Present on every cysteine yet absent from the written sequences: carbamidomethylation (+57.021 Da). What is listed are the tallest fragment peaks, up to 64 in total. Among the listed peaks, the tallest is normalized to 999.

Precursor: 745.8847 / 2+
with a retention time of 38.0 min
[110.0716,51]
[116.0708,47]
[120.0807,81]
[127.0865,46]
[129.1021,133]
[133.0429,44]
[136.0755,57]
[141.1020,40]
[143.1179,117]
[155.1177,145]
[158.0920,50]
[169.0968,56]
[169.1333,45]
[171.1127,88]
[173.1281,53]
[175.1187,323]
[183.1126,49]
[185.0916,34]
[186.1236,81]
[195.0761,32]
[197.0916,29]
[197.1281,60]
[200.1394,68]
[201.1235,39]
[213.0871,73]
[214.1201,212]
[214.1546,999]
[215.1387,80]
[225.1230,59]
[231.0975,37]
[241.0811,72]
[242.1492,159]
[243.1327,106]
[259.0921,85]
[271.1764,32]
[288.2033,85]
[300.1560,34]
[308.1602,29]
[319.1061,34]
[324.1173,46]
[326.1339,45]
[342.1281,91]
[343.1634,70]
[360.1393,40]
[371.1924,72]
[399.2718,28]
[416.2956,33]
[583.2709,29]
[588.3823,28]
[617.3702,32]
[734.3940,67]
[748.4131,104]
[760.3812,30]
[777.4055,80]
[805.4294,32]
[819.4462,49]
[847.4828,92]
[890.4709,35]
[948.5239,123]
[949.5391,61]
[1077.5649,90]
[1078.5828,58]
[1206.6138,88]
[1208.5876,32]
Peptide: NGLEETICSAKIR (99%)
PTMs: only the fixed ones
Calculated monoisotopic mass: 1489.7559 Da
Explained intensity: 20%
Bond coverage: 8 of 12
Neutral mass: 1489.755 Da
Residues the ladder does not order: N1-L3, C8-A10
Matched peaks: 175.1187 [y1], 948.5239 [y8], 847.4828 [y7], 1077.5649 [y9], 1206.6138 [y10], 288.2033 [y2], 734.3940 [y6], 158.0920 [y1-NH3], 133.0429 [C(cam) immonium], 416.2956 [y3], 271.1764 [y2-NH3], 399.2718 [y3-NH3]

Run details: Proteins were digested with trypsin. Which fragmentation method? HCD.